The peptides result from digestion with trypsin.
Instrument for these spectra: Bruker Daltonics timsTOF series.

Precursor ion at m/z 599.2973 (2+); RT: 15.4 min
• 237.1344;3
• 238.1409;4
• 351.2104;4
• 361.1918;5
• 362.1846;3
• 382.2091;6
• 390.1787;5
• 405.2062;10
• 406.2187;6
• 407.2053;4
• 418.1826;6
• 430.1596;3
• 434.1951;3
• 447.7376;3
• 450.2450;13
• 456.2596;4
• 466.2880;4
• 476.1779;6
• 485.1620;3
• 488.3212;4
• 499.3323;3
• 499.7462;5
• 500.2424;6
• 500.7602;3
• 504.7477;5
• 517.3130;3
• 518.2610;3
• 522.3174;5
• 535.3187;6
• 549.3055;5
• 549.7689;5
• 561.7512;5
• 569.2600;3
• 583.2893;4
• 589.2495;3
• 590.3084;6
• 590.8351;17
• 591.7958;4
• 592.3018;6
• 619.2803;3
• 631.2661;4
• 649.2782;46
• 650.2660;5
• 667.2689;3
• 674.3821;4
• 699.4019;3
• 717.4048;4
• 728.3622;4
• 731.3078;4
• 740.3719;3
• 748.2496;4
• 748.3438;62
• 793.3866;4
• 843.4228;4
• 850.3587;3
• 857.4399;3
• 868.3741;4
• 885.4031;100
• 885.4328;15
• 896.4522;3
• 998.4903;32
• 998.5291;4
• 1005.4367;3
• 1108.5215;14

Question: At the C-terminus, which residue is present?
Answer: R, arginine.

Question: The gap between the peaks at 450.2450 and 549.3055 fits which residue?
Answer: Here the gap is 99.0605, a match for valine (V) with its residue mass of 99.0684.

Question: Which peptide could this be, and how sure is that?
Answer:
* AQIHVEDTER, probability 0.99

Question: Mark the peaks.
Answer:
| m/z | ion |
|---|---|
| 237.1344 | int(HV) |
| 405.2062 | y3 |
| 434.1951 | y7-H2O++ |
| 450.2450 | b4 |
| 499.7462 | y8++ |
| 549.3055 | b5 |
| 631.2661 | y5-H2O |
| 649.2782 | y5 |
| 731.3078 | y6-NH3 |
| 748.3438 | y6 |
| 793.3866 | b7 |
| 868.3741 | y7-NH3 |
| 885.4031 | y7 |
| 998.4903 | y8 |
| 1108.5215 | y9-H2O |

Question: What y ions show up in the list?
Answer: y3, y5, y6, y7 and y8.

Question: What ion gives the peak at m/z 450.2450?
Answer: The identity of the m/z 450.2450 peak is b4: the first 4 residues (AQIH), charge 1+.